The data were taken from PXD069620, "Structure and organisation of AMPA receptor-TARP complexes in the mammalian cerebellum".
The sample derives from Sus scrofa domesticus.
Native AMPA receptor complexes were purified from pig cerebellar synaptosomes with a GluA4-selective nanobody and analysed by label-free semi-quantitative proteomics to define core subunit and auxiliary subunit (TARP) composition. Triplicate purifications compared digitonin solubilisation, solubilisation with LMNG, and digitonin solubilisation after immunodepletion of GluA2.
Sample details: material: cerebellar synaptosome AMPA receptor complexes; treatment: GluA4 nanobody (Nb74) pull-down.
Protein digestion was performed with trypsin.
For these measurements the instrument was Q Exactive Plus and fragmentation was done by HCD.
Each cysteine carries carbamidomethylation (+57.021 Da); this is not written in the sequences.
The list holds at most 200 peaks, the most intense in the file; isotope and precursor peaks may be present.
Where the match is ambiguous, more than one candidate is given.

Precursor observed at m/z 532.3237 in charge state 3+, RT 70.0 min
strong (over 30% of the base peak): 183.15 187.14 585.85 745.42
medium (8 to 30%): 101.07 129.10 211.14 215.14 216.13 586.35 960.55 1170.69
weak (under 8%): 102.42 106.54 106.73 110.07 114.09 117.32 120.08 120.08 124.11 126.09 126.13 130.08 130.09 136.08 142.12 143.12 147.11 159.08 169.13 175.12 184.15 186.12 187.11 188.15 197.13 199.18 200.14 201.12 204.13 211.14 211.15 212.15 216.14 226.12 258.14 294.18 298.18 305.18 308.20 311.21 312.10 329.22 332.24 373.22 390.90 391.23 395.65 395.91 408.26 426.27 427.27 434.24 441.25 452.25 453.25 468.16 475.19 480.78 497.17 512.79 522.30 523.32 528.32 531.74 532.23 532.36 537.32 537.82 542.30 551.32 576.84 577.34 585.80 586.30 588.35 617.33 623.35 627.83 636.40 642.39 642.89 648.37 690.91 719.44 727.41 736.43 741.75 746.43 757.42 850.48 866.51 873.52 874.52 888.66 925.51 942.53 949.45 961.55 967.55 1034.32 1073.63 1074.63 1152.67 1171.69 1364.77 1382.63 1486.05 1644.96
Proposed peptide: TIPIPISKPPVFTGK
Match probability: 99%
Modified residues: none
Chemical formula: C77H127N17O19
Mass error: -0.1 ppm
Cleavages seen: 13 of 14
Observed mass: 1593.949 Da
Order taken from the database: T1-I2
Assigned peaks:
mz,ion
120.08,Imm-F
129.10,y1-H2O
130.09,y1-NH3
147.11,y1
159.08,int. TG
183.15,int. IP-CO
184.15,int. IP-CO isotope
186.12,y2-H2O
187.11,y2-NH3
187.14,a2
188.15,a2 isotope
197.13,b2-H2O
201.12,int. IS
204.13,y2
211.14,int. IP
212.15,int. IP isotope
215.14,b2
216.13,int. SK
216.14,b2 isotope
294.18,b3-H2O
298.18,int. PIS
305.18,y3
308.20,int. PIP
311.21,int. ISK-H2O
329.22,int. ISK
373.22,y7^2+
426.27,int. PISK
427.27,int. PISK isotope
434.24,y4-H2O
441.25,int. PPVF
452.25,y4
453.25,y4 isotope
480.78,y9^2+
523.32,int. PISKP
528.32,y10-H2O^2+
537.32,y10^2+
537.82,y10^2+ isotope
551.32,y5
576.84,y11-H2O^2+
577.34,y11-H2O^2+ isotope
585.85,y11^2+
586.35,y11^2+ isotope
636.40,int. PIPISK
642.39,y12^2+
642.89,y12^2+ isotope
648.37,y6
690.91,y13^2+
727.41,y7-H2O
745.42,y7
746.43,y7 isotope
873.52,y8
874.52,y8 isotope
942.53,y9-H2O
960.55,y9
961.55,y9 isotope
1073.63,y10
1074.63,y10 isotope
1152.67,y11-H2O
1170.69,y11
1171.69,y11 isotope